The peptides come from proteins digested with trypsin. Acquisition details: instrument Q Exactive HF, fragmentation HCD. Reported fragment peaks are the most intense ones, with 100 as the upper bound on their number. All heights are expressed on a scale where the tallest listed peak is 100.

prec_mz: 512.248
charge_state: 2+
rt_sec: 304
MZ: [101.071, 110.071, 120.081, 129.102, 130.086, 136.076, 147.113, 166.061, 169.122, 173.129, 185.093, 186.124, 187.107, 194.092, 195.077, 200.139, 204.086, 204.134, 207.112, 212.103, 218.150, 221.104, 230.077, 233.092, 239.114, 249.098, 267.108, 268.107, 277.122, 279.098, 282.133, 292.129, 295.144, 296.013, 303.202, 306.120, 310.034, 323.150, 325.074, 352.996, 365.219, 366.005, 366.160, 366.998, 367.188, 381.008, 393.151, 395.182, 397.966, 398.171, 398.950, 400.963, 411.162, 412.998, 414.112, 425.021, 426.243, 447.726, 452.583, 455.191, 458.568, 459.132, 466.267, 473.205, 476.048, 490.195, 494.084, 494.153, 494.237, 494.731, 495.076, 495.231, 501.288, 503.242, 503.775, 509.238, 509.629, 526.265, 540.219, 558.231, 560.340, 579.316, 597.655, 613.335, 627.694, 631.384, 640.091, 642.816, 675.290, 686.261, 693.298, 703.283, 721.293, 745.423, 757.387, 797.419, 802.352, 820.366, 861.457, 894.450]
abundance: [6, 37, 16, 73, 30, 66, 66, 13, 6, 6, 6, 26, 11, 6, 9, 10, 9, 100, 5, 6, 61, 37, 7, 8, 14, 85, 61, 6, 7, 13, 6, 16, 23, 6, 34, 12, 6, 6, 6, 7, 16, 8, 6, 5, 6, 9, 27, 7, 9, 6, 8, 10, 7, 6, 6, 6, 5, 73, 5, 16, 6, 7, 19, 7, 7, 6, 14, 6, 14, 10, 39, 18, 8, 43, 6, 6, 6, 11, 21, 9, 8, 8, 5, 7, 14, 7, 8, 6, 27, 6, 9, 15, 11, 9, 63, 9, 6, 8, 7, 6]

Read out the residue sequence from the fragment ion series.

Precursor m/z = 512.248, charge = 2+, neutral mass = 1022.481 Da.

y series, read from the C-terminus, starting from water plus a proton (19.018):
y1 147.113: +128.095 = K
y2 204.134: +57.021 = G
y3 303.202: +99.068 = V
y4 466.267: +163.065 = Y
y5 613.335: +147.068 = F
y7 757.387: +144.052 = perhaps G + S (order unknown)
y8 894.450: +137.063 = H
Whole peptide (MH+) minus the last y ion: 129.04 = E

We read the b series from the N-terminus, starting from a proton (1.007):
b2 267.108: +266.101 = perhaps E + H (order unknown)
b4 411.162: +144.054 = perhaps G + S (order unknown)
b5 558.231: +147.069 = F
b6 721.293: +163.062 = Y
b7 820.366: +99.073 = V
Last b -> MH+ - H2O (whole peptide): 185.11 = perhaps G + K (order unknown)

What the steps support is EH[gap 144.054]FYVGK; they leave the rest open.

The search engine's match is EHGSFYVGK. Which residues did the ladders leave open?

- GS: calculated 144.053, observed 144.054
Its calculated mass is 1022.482 Da, and the precursor gives 1022.481.

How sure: almost certain
Ion assignments: 110.071: immonium H | 120.081: immonium F | 129.102: y1-H2O | 130.086: y1-NH3 | 136.076: immonium Y | 147.113: y1 | 186.124: y2-H2O | 187.107: y2-NH3 | 204.134: y2 | 239.114: a2 | 249.098: b2-H2O | 267.108: b2 | 292.129: int GSF | 303.202: y3 | 306.120: b3-H2O | 393.151: b4-H2O | 398.171: int SFY | 411.162: b4 | 447.726: y8²⁺ | 455.191: int GSFY | 466.267: y4 | 503.242: parent-H2O²⁺ | 540.219: b5-H2O | 558.231: b5 | 613.335: y5 | 693.298: a6 | 703.283: b6-H2O | 721.293: b6 | 757.387: y7 | 802.352: b7-H2O | 820.366: b7 | 894.450: y8